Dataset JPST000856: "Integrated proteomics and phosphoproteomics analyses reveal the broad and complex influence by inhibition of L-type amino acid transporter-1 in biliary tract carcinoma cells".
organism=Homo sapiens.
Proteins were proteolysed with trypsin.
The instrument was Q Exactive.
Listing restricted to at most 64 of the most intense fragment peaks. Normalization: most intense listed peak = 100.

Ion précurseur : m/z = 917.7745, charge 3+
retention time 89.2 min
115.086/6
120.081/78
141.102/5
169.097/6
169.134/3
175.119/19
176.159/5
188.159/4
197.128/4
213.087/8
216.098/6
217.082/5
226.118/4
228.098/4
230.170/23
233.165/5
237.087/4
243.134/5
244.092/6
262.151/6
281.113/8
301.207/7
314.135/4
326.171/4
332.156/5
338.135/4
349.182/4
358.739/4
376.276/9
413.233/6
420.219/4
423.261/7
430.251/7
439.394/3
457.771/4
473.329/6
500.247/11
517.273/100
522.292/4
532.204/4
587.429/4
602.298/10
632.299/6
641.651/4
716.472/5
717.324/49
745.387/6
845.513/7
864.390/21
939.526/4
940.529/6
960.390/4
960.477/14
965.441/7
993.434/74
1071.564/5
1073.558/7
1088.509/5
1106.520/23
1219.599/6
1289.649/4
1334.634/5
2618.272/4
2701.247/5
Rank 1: [TMT6plex]-AEGDDFELLDQSELSQLDPASSR (99%)
Mods: a TMT 6/10/11-plex tag on the N-terminus
Elemental formula: C113[13C]4H184N29[15N]O46
Monoisotopic mass: 2750.3086 Da
Error: -2.5 ppm
Explained intensity: 78%
Protein match: Reticulophagy regulator 3 (RETREG3, Q86VR2)
Protein positions: 442-464
Observed mass: 2750.302 Da
Cleavage: one end was not made by the enzyme
Peak assignments:
y1 +R	175.119
y2 +S	262.151
y3 +S	349.182
y4 +A	420.219
y5 +P	517.273
y6 +D	632.299
y7 +L	745.387
y9 +SQ	960.477
y10 +L	1073.558
b1 +[TMT6plex]-A	301.207
b2 +E	430.251
b4 +GD	602.298
b5 +D	717.324
b6 +F	864.390
b7 +E	993.434
b8 +L	1106.520
b9 +L	1219.599
b10 +D	1334.634
y3-NH3	332.156
y5-NH3	500.247
b8-H2O	1088.509
a7	965.441
int(PA-CO)	141.102
int(PA)	169.097
int(DP)	213.087
int(QS)	216.098
int(SE)	217.082
int(EL)	243.134
int(DQ)	244.092
int(LDP)	326.171
immonium F	120.081
tag ion	230.170